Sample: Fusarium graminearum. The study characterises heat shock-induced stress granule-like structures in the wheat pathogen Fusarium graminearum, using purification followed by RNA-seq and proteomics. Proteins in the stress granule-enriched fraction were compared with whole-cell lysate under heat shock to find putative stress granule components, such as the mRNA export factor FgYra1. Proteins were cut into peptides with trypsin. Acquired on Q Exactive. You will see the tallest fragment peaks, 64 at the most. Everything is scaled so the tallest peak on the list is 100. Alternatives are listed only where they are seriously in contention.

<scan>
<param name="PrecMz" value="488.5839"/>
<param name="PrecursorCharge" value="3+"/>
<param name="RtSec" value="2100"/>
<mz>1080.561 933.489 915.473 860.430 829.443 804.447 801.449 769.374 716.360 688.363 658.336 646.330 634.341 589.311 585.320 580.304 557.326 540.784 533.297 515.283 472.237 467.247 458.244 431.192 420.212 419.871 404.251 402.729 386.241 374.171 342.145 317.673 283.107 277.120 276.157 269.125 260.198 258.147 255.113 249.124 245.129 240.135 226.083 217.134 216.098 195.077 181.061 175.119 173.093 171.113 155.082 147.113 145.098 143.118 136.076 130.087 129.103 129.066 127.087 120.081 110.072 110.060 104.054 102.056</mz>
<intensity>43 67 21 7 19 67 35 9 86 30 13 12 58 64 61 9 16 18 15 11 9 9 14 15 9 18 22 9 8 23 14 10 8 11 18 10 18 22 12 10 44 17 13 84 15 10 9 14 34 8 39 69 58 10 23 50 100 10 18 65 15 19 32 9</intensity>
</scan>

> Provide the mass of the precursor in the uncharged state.
It is 1462.730 Da, since (m/z − 1.00728) × 3 gives that value.

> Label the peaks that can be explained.
102.056 E immonium
120.081 F immonium
129.103 y1-18
130.087 y1-17
143.118 GI-28 internal
145.098 a2
147.113 y1
155.082 b2-18
171.113 GI internal
173.093 b2
216.098 TN internal
217.134 PF-28 internal
245.129 PF internal
249.124 FE-28 internal
258.147 y2-18
269.125 b3-18
276.157 y2
277.120 FE internal
317.673 y5(2+)
374.171 PFE internal
386.241 y3-18
402.729 y7(2+)
404.251 y3
431.192 PFEG internal
458.244 y8-18(2+)
467.247 y8(2+)
515.283 y4-18
533.297 y4
540.784 y9(2+)
580.304 y10-18(2+)
589.311 y10(2+)
634.341 y5
646.330 y11(2+)
804.447 y7
915.473 y8-18
933.489 y8
1080.561 y9

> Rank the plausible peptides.
ATNPFEGITEKEK (99%)

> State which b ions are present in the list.
b2.

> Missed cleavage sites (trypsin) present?
After K11; 1 in total.

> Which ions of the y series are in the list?
y1, y2, y3, y4, y5, y7, y8, y9, y10 and y11.

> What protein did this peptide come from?
Malate dehydrogenase (FUG_LOCUS477641, A0A2H3HF96, Gibberella zeae), residues 291 to 303.